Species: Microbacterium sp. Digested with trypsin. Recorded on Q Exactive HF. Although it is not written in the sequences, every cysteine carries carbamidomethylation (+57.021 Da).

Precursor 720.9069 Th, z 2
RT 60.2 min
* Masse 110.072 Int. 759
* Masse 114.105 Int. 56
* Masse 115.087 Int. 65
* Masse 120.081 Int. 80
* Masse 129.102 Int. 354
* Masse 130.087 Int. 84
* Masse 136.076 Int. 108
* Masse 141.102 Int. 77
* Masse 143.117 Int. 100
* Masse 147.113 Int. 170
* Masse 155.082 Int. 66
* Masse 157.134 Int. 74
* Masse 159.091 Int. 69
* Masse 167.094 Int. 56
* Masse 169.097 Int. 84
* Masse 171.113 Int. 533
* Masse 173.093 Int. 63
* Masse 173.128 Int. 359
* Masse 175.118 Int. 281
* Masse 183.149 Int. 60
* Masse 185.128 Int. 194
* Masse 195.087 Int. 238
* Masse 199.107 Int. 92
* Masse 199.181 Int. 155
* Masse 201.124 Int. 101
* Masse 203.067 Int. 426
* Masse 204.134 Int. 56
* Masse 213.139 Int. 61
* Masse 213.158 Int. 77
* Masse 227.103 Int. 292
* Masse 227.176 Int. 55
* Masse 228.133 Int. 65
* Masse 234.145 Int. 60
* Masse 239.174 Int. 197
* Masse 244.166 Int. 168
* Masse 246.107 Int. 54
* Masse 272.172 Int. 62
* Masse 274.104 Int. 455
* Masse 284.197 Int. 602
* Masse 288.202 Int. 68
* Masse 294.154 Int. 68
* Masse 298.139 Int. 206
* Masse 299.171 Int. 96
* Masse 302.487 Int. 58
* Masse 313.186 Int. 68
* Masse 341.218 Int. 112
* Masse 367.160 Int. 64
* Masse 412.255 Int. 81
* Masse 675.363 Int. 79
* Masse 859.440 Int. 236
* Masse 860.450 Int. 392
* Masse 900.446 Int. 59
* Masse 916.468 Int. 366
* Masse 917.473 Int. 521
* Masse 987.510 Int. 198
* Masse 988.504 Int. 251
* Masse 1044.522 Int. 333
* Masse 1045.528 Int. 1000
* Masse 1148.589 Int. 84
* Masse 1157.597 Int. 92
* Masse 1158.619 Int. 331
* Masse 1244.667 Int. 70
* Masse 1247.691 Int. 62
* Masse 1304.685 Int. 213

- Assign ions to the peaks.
  175.118 -> y1 | 288.202 -> y2 | 675.363 -> y6 | 859.440 -> y8 | 916.468 -> y9 | 987.510 -> y10 | 1044.522 -> y11 | 1157.597 -> y12 | 171.113 -> b2 | 284.197 -> b3 | 143.117 -> a2 | 299.171 -> internal-IGAG | 313.186 -> internal-AQL

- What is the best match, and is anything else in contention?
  {"VAIIGAGPSGMAQLR": 0.99}